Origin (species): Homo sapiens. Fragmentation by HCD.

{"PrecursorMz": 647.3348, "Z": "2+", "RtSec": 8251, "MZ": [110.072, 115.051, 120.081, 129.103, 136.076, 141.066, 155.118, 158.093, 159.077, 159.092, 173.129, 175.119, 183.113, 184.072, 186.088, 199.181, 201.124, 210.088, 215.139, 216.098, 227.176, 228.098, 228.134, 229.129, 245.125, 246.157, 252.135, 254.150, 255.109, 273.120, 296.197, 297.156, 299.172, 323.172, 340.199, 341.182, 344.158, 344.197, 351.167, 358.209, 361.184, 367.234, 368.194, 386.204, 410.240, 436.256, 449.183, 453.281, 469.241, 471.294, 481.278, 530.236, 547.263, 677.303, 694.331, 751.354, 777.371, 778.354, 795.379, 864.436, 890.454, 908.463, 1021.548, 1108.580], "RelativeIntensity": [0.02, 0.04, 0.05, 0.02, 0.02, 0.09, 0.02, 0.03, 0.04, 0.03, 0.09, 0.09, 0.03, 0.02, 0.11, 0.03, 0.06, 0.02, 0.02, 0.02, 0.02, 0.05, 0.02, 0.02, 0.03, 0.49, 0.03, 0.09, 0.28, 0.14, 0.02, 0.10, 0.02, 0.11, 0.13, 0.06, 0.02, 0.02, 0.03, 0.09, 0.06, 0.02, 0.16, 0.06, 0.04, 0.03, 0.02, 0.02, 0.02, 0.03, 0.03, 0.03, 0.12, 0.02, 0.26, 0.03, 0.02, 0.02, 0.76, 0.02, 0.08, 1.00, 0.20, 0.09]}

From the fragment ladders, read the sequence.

The neutral mass of the precursor (m/z 647.3348, 2+) is 1292.655 Da.

y ladder (C-terminus first), start = water + proton (19.018):
y1 175.119: +156.101 = R
y2 246.157: +71.038 = A
y3 361.184: +115.027 = D
y4 547.263: +186.079 = W
y5 694.331: +147.068 = F
y6 795.379: +101.048 = T
y7 908.463: +113.084 = L/I
y8 1021.548: +113.085 = L/I
y9 1108.580: +87.032 = S
Between the last y ion and the whole peptide (MH+): 185.08 = perhaps A + N, or G + Q (order unknown)

The b-ion series, read from the N-terminus, with a start of 1.007 (one proton):
b 115.051: +114.044 = perhaps N, or G + G
b 186.088: +71.037 = A
b 273.120: +87.032 = S
b 386.204: +113.084 = L/I

These steps get as far as [114.044]ASLLTFWDAR, leaving the gaps open. Each L may be isoleucine.

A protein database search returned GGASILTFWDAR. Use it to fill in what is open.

- GG: calculated 114.043, observed 114.044
The whole peptide comes to 1292.651 Da, against 1292.655 measured.

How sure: confident, 99%
Peak assignments: 115.05 = b2 | 120.08 = imm. F | 141.07 = int. AS-H2O | 158.09 = a3 | 159.08 = int. AS | 159.09 = imm. W | 173.13 = int. SI-CO | 175.12 = y1 | 183.11 = int. SI-H2O | 186.09 = b3 | 199.18 = int. IL-CO | 201.12 = int. SI | 215.14 = int. LT | 216.10 = int. GAS | 227.18 = int. IL | 229.13 = y2-NH3 | 245.13 = a4 | 246.16 = y2 | 255.11 = b4-H2O | 273.12 = b4 | 344.16 = y3-NH3 | 358.21 = a5 | 361.18 = y3 | 368.19 = b5-H2O | 386.20 = b5 | 449.18 = int. FWD | 481.28 = b6-H2O | 530.24 = y4-NH3 | 547.26 = y4 | 677.30 = y5-NH3 | 694.33 = y5 | 777.37 = y6-H2O | 778.35 = y6-NH3 | 795.38 = y6 | 890.45 = y7-H2O | 908.46 = y7 | 1021.55 = y8 | 1108.58 = y9